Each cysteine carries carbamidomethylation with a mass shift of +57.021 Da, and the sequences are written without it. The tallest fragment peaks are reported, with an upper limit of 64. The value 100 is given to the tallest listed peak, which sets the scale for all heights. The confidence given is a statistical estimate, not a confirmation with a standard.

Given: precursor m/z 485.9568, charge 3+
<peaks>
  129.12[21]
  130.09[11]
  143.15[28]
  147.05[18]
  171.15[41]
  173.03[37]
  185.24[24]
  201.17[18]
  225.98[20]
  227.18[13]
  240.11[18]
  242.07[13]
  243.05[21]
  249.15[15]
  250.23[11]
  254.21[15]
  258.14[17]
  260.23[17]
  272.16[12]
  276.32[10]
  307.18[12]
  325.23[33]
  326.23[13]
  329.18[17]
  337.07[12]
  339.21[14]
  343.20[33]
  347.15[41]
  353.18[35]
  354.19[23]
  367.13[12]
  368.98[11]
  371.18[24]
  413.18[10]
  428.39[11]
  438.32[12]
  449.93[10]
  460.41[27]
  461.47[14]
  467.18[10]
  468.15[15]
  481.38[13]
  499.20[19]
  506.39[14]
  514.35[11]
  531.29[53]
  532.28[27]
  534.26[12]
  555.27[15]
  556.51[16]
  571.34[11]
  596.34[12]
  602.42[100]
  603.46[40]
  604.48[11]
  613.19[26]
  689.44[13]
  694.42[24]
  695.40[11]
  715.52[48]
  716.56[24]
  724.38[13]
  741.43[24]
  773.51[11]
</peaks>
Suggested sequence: VASIQNQLAALSLK, 0.99
Mods: none
Molecular formula: C64H114N18O20
Calculated mass: 1454.8457 Da
Mass error: +2.0 ppm
Share of listed intensity explained: 48%
Neutral mass: 1454.849 Da
Order taken from the database: V1-A2, I4-Q5
Fragment assignments:
a2: 143.15
y1: 147.05
b2: 171.15
b3-H2O: 240.11
b3: 258.14
y2: 260.23
y3-H2O: 329.18
y3: 347.15
b4-H2O: 353.18
b4 or b7(2+): 371.18
y4: 460.41
b5: 499.20
y5: 531.29
b11(2+): 555.27
y6: 602.42
y6 iso1: 603.46
b6: 613.19
y7: 715.52
y7 iso1: 716.56
b7: 741.43

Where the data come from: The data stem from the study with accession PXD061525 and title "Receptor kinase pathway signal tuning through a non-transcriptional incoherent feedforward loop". This one is from Arabidopsis thaliana. The digest was prepared with trypsin. The mass spectrometer was Orbitrap Fusion. Low-resolution MS/MS; allow 0.5 m/z on fragment masses.